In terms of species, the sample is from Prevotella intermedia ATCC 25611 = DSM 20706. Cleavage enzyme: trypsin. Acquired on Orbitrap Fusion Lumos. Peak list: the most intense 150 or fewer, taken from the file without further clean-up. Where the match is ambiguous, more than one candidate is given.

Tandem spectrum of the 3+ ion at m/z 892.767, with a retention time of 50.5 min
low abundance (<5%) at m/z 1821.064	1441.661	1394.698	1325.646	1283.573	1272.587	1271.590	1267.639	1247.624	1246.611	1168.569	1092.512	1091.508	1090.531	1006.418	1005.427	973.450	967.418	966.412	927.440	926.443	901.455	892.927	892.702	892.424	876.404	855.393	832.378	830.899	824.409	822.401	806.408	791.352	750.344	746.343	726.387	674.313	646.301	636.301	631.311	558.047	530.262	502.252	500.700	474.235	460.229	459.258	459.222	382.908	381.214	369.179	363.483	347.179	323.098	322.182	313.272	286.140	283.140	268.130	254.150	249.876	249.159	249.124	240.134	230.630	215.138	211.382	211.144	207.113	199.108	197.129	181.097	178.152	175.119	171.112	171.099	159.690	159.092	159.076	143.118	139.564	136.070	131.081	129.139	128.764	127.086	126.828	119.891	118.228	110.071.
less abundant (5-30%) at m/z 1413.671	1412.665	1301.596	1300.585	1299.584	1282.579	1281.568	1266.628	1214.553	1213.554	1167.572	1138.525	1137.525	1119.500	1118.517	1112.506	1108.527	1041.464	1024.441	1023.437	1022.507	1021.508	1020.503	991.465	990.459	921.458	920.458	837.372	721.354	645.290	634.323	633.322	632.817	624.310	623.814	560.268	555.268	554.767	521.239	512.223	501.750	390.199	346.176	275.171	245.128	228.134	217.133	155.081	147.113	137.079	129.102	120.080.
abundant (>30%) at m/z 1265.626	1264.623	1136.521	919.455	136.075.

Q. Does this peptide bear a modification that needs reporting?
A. Nope.

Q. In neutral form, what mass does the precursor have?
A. It comes to 2675.279 Da, via (m/z − 1.00728) × 3.

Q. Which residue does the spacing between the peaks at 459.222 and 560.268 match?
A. That is a gap of 101.046, so it matches threonine (T) (residue mass 101.048).

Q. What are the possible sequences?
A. ASDGKTNYEGLYIPFTPTSIMDGAK
How sure: near certain, 99%

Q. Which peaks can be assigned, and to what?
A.
m/z 1264.623: y12
m/z 136.075: immonium Y
m/z 919.455: y9
m/z 1265.626: y12 isotope
m/z 1136.521: b11
m/z 1023.437: b10
m/z 920.458: y9 isotope
m/z 1020.503: y10
m/z 1299.584: b12
m/z 1137.525: b11 isotope
m/z 245.128: internal-PF
m/z 217.133: internal-PF-CO
m/z 1266.628: y12 2nd isotope
m/z 346.176: internal-PFT
m/z 1024.441: b10 isotope
m/z 1021.508: y10 isotope
m/z 521.239: y5
m/z 1300.585: b12 isotope
m/z 1118.517: b11-H2O
m/z 1167.572: y11
m/z 721.354: y7
m/z 129.102: y1-H2O
m/z 645.290: internal-PTSIMD
m/z 275.171: y3
m/z 512.223: b10(2+)
m/z 1138.525: b11 2nd isotope
m/z 1119.500: b11-NH3
m/z 560.268: b6
m/z 1413.671: b13 isotope
m/z 120.080: immonium F
m/z 1412.665: b13
m/z 501.750: y10-H2O(2+)
m/z 624.310: y12-H2O(2+) isotope
m/z 837.372: b8
m/z 634.323: y6
m/z 390.199: y4
m/z 1301.596: b12 2nd isotope
m/z 1022.507: y10 2nd isotope
m/z 623.814: y12-H2O(2+)
m/z 147.113: y1
m/z 137.079: immonium Y isotope
m/z 1108.527: a11
m/z 1282.579: b12-H2O isotope
m/z 921.458: y9 2nd isotope
m/z 633.322: y12(2+) isotope
m/z 1281.568: b12-H2O
m/z 632.817: y12(2+)
m/z 459.222: b5
m/z 966.412: b9
m/z 1168.569: y11 isotope
m/z 674.313: b7
m/z 1271.590: a12
m/z 211.144: internal-IP
m/z 1247.624: y12-H2O isotope
m/z 1006.418: b10-NH3
m/z 1246.611: y12-H2O
m/z 249.124: internal-FT
m/z 822.401: y8
m/z 502.252: y10-H2O(2+) isotope
m/z 967.418: b9 isotope
m/z 1272.587: a12 isotope
m/z 1267.639: y12 3rd isotope
m/z 1005.427: b10-H2O
m/z 1283.573: b12-H2O 2nd isotope
m/z 268.130: internal-PTS-H2O
m/z 530.262: internal-PTSIM
m/z 347.179: internal-PFT isotope
m/z 286.140: internal-PTS
m/z 631.311: internal-PFTPTS
m/z 199.108: internal-TP
m/z 459.258: internal-IPFT
m/z 159.076: b2
m/z 131.081: a2
m/z 181.097: internal-TP-H2O
Likely co-fragmented peptide: VAGDDLTADIQEYMSR, charge 2, m/z 892.41; its peaks: b2 171.112, y1 175.119, b3 228.134, y7 926.443, y8 1041.464, y9 1112.506, y10 1213.554, y12 1441.661